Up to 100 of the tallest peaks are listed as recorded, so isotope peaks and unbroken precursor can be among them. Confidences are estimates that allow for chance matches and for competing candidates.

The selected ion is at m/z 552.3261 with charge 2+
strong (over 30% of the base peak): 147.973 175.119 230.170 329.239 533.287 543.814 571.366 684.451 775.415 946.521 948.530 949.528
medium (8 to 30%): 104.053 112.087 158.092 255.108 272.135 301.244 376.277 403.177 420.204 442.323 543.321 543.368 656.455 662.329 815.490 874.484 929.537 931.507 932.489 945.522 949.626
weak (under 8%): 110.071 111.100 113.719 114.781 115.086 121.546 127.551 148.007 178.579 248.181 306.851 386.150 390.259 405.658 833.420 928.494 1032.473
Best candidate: [TMT6plex]-VLELMNR
Chance of being right: 98%
PTMs: a TMT 6/10/11-plex tag on the N-terminus; Theoretical neutral mass: 1102.6372 Da; Mass error: +0.4 ppm; Explained intensity: 57%; Bond coverage: 6 of 6; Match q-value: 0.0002; Precursor neutral mass: 1102.638 Da
What each peak is:
ion	m/z
Imm-M	104.053
Imm-R-17	112.087
y1-17	158.092
y1	175.119
tag ion	230.170
y2-17	272.135
a1	301.244
b1	329.239
y3-17	403.177
y3	420.204
b2	442.323
y4	533.287
prec-18^2	543.321
a3	543.368
prec-17^2	543.814
b3	571.366
a4	656.455
y5	662.329
b4	684.451
y6	775.415
b5	815.490
b6	929.537

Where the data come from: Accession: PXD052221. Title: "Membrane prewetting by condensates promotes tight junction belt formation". The biological source of the sample is Canis lupus familiaris. Time-resolved APEX2 proximity proteomics of ZO-1 in MDCK-II cells after a calcium switch, to follow how tight junction composition changes during belt assembly. Samples are compared with the calcium-depleted state (time zero) using TMT10plex labelling. Sample conditions: strain: MDCK-II. Protein digestion was performed with trypsin. Measured on Orbitrap Fusion Lumos.